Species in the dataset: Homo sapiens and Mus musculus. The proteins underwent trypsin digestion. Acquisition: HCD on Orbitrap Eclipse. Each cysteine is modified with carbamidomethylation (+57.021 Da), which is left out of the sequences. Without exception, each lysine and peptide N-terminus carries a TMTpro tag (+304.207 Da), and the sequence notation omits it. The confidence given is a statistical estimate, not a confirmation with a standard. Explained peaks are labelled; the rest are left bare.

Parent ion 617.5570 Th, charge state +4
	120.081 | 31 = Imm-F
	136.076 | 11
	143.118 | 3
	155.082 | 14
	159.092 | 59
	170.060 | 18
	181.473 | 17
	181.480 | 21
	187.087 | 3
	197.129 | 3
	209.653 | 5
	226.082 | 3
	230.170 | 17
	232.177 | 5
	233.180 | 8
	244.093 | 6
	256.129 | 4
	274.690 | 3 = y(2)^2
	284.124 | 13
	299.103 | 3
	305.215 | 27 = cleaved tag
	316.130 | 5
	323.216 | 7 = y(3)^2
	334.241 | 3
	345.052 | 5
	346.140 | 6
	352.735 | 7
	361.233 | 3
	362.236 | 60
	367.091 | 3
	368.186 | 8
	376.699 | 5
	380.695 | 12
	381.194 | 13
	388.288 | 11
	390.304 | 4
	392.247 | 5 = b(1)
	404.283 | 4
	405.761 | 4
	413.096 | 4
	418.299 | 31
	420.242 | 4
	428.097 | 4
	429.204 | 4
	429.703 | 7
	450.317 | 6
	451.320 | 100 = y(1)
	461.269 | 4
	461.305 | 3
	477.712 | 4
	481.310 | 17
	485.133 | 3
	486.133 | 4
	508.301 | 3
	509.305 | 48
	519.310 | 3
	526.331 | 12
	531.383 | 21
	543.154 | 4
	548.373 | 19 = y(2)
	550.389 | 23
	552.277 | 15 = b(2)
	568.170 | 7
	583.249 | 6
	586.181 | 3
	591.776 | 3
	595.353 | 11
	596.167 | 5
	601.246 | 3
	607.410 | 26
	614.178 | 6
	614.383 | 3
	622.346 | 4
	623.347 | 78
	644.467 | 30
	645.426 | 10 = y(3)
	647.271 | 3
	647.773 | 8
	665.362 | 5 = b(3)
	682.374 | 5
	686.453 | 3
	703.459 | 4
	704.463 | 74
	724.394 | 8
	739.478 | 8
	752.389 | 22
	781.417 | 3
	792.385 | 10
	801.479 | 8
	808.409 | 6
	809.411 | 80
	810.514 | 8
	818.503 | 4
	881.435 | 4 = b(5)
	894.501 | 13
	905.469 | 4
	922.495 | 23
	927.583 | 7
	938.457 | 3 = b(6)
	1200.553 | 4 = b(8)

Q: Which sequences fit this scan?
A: SCLTN[+0.9840]GFDVFECSPPK
Conf.: very strong, 98%

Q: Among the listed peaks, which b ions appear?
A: b1, b2, b3, b5, b6 and b8.

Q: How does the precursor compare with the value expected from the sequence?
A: The theoretical value, m/z 617.5587, yields a relative error of -2.7 ppm.

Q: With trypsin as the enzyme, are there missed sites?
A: No missed sites.

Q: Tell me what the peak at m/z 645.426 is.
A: The peak at m/z 645.426 is assigned to y(3), which represents the last 3 residues (PPK), charge 1+.